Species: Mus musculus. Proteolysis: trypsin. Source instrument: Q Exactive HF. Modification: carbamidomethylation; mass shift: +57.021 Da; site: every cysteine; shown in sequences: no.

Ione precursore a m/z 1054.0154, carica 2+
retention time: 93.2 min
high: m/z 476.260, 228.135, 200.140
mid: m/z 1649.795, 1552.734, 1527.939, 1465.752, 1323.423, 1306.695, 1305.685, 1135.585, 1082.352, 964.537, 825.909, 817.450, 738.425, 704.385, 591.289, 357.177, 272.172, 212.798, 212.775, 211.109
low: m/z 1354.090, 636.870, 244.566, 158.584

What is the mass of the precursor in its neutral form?
2106.016 Da; that is (m/z − 1.00728) times 2.

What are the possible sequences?
NLETPSCK(ac)NGFLLDGFPR
Conf.: confident, 99%

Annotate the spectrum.
  200.14 a2
  211.11 b2-NH3
  228.14 b2
  272.17 y2
  357.18 b3
  476.26 y4
  591.29 y5
  704.39 y6
  817.45 y7
  964.54 y8
  1135.59 y10
  1305.69 y11
  1306.70 y11 isotope
  1465.75 y12
  1552.73 y13
  1649.80 y14

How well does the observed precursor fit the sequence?
Error in ppm: -2.0 (calculated m/z 1054.0175).

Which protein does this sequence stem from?
Adenylate kinase 2, mitochondrial (Ak2, Q9WTP6), residues 86 to 103.

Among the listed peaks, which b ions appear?
b2 and b3.

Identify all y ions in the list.
y2, y4, y5, y6, y7, y8, y10, y11, y12, y13 and y14.